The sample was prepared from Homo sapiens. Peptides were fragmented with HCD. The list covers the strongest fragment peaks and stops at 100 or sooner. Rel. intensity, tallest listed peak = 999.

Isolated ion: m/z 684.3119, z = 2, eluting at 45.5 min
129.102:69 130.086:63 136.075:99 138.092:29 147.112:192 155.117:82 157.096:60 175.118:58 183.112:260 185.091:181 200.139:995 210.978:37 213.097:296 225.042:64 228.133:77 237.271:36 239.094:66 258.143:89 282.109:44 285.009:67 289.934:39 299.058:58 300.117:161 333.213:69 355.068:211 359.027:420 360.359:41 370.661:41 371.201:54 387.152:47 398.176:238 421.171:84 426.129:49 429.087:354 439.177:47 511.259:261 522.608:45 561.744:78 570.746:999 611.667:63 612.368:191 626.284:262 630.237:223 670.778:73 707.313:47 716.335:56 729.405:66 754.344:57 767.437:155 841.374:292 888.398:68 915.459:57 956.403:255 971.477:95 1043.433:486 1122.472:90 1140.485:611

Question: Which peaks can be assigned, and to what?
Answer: 157.096: PS-CO internal, 185.091: PS internal, 200.139: a2, 213.097: y2, 228.133: b2, 282.109: PSD-H2O internal, 300.117: PSD internal, 398.176: y4, 511.259: y5, 561.744: y11-H2O^2, 570.746: y11^2, 626.284: y6, 630.237: PSDSQD internal, 754.344: y7, 841.374: y8, 956.403: y9, 1043.433: y10, 1122.472: y11-H2O, 1140.485: y11

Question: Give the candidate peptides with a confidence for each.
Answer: NLPSDSQDLGQHG (very high)